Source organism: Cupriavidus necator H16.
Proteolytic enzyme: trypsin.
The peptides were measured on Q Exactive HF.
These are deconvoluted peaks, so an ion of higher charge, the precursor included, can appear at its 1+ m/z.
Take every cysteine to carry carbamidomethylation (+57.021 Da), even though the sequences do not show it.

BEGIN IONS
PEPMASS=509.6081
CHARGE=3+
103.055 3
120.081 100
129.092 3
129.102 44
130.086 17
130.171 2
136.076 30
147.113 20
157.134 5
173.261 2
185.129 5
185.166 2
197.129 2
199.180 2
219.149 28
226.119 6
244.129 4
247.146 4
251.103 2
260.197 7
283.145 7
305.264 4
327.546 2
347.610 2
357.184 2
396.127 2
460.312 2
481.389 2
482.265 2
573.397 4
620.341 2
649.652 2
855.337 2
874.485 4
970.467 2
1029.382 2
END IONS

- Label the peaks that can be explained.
  y1 at 147.113, y2 at 260.197, y4 at 460.312, y5 at 573.397, y8 at 874.485, b2 at 247.146, y1-H2O at 129.102, y1-NH3 at 130.086, a2 at 219.149, internal DK at 244.129, F immonium at 120.081, Y immonium at 136.076

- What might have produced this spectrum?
  VFYDKDADLSLIK
Posterior probability: 99%

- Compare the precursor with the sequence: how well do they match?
  Theoretical m/z 509.6082; mass error -0.2 ppm.

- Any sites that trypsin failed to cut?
  Cleavage was missed after K5, for a total of 1.

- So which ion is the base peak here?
  Peak at m/z 120.081, assigned F immonium: the immonium ion of phenylalanine.

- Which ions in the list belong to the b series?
  b2.